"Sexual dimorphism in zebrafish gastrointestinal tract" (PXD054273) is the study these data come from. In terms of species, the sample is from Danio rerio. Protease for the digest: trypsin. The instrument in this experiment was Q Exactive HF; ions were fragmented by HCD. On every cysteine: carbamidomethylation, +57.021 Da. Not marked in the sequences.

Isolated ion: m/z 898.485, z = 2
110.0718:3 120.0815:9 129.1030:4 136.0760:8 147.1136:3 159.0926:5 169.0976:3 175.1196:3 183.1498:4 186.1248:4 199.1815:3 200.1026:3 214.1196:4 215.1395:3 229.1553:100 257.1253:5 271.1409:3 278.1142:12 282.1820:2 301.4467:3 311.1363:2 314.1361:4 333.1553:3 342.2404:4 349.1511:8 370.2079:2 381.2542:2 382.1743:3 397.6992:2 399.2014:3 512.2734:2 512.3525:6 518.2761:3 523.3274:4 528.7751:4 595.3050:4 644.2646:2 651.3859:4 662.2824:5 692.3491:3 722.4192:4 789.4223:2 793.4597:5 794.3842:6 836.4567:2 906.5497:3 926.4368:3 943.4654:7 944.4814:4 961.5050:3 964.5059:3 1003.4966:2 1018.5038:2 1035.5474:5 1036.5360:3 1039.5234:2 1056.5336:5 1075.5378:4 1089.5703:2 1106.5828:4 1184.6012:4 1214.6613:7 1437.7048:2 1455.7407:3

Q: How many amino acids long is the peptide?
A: It has 17 residues.

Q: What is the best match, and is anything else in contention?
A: YNAPDTPALLQQAALPL
Posterior probability: 0.99

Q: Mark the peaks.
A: 229.1553 -> y2, 278.1142 -> b2, 349.1511 -> b3, 136.0760 -> Imm-Y, 943.4654 -> b9, 1056.5336 -> b10, 662.2824 -> b6, 257.1253 -> internal-QQ, 342.2404 -> y3, 314.1361 -> internal-PDT, 523.3274 -> internal-PALLQ, 1184.6012 -> b11, 651.3859 -> internal-PALLQQ, 926.4368 -> b9-NH3, 271.1409 -> internal-QAA, 169.0976 -> internal-AP, 200.1026 -> internal-QA, 399.2014 -> internal-QQAA, 370.2079 -> internal-LQQ, 282.1820 -> internal-PAL, 644.2646 -> b6-H2O, 1039.5234 -> b10-NH3, 1437.7048 -> b14-NH3

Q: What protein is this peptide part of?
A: chymotrypsin (ctrb.1, Q7SX97), residues 164 to 180.